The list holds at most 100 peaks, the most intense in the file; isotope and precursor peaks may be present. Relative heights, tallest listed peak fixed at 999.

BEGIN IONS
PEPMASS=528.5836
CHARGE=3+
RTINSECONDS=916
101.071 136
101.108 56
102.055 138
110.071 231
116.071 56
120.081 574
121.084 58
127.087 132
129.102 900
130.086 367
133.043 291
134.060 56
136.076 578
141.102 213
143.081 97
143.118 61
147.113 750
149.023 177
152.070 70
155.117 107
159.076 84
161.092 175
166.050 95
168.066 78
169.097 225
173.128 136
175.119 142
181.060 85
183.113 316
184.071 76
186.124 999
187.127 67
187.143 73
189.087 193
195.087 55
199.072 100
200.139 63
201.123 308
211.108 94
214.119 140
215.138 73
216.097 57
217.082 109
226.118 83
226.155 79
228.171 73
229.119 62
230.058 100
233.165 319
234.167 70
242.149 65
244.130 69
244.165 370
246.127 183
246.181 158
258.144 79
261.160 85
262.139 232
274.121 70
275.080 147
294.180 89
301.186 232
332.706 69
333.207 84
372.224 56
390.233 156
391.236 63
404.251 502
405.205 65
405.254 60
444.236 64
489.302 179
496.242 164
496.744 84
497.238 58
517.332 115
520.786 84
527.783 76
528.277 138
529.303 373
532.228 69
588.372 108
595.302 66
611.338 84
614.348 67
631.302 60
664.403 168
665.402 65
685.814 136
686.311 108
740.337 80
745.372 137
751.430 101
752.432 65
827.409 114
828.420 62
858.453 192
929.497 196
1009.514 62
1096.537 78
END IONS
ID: NVC[+57.0215]NSEEYVVKDK [0.99]
Error: -0.5 ppm
Matched intensity: 36%
Bond coverage: 9 of 12
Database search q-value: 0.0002
Protein match: Uncharacterized protein (LOC106570873, A0ABM3CXL7)
Neutral mass: 1582.729 Da
Order not shown by the fragments: N1-V2, C3-N4
Assigned peaks:
  101.108 Imm-K
  102.055 Imm-E
  129.102 y1-H2O
  130.086 y1-NH3
  133.043 Imm-C(cam)
  136.076 Imm-Y
  147.113 y1
  186.124 a2
  187.127 a2 iso1
  214.119 b2
  244.130 y2-H2O
  262.139 y2
  372.224 y3-H2O
  390.233 y3
  391.236 y3 iso1
  489.302 y4
  588.372 y5
  685.814 y11^2
  686.311 y11^2 iso1
  751.430 y6
  752.432 y6 iso1
  1009.514 y8
  1096.537 y9

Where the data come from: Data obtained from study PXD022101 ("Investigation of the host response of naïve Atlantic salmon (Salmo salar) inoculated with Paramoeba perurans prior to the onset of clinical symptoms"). The specimen is from Salmo salar. Sample details: material: blood serum. Digestion of the proteins employed trypsin. The instrument was Q Exactive, and the fragmentation method was HCD.